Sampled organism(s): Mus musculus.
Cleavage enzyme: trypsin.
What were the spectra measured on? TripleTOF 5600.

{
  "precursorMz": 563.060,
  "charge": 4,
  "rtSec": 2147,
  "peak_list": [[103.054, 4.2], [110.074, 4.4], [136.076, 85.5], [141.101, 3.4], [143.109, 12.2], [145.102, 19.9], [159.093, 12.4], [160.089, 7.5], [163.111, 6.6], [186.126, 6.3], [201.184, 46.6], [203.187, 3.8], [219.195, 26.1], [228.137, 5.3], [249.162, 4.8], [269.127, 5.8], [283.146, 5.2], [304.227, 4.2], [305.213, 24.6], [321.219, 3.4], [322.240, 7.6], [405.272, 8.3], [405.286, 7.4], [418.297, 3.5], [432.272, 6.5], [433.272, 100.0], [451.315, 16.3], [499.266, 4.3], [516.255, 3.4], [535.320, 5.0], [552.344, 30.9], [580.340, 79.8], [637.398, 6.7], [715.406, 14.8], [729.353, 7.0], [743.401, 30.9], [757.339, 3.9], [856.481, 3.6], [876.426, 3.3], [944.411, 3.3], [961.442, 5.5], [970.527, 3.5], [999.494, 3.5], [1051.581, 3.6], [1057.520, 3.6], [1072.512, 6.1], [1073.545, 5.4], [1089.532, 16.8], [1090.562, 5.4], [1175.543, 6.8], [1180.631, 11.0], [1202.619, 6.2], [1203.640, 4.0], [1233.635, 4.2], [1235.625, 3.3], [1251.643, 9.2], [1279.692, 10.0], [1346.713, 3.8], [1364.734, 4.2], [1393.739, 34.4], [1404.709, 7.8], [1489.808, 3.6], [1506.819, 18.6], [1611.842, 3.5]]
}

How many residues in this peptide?
The peptide is 12 residues long.

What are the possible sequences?
[iTRAQ8plex]-QFYINVEREEWK[iTRAQ8plex]
Chance of being right: 99%

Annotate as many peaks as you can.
[(451.315, "y(1)"), (637.398, "y(2)"), (1051.581, "y(5)"), (1180.631, "y(6)"), (1279.692, "y(7)"), (1393.739, "y(8)"), (1506.819, "y(9)"), (433.272, "b(1)"), (580.340, "b(2)"), (743.401, "b(3)"), (856.481, "b(4)"), (970.527, "b(5)"), (1489.808, "y(9)-NH3"), (405.272, "a(1)"), (552.344, "a(2)"), (715.406, "a(3)"), (136.076, "Y immonium"), (159.093, "W immonium"), (305.213, "whole tag")]

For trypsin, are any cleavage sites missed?
The count is 1, after R8.